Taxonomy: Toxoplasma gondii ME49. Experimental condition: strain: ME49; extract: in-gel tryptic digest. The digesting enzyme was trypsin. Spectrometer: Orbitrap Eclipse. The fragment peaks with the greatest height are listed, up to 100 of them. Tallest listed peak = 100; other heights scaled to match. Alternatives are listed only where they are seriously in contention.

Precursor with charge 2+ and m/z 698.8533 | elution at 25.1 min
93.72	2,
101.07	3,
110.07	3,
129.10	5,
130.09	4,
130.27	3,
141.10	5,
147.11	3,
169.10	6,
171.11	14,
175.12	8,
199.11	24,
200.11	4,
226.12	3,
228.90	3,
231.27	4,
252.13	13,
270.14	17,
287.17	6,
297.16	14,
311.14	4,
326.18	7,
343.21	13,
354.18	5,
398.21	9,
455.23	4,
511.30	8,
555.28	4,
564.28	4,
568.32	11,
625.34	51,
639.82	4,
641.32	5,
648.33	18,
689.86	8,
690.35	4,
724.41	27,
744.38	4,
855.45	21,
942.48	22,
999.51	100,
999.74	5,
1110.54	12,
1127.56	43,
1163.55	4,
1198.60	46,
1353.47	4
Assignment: TPAQGSMVGGPAPAR (0.99)
Chemical formula: C58H97N19O19S | Monoisotopic mass: 1395.6929 Da | Precursor error: -0.6 ppm | Explained intensity: 89% | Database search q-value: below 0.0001 | From protein: GYF domain-containing protein (TGME49_298610, A0A125YK80) | Protein positions: 1391-1405 | Species: Toxoplasma gondii | Neutral mass: 1395.692 Da
Identified fragments: 175.12 -> y1 | 343.21 -> y3 | 511.30 -> y5 | 568.32 -> y6 | 625.34 -> y7 | 724.41 -> y8 | 855.45 -> y9 | 942.48 -> y10 | 999.51 -> y11 | 1127.56 -> y12 | 564.28 -> y12^2+ | 1198.60 -> y13 | 648.33 -> y14^2+ | 199.11 -> b2 | 270.14 -> b3 | 398.21 -> b4 | 455.23 -> b5 | 326.18 -> y3-NH3 | 1110.54 -> y12-NH3 | 555.28 -> y12-H2O^2+ | 639.82 -> y14-NH3^2+ | 252.13 -> b3-H2O | 171.11 -> a2 | 690.35 -> prec-NH3^2+ | 141.10 -> int(PA-CO) | 169.10 -> int(PA) | 200.11 -> int(AQ) | 226.12 -> int(GPA) | 297.16 -> int(PAQ) | 354.18 -> int(PAQG) | 101.07 -> imm. Q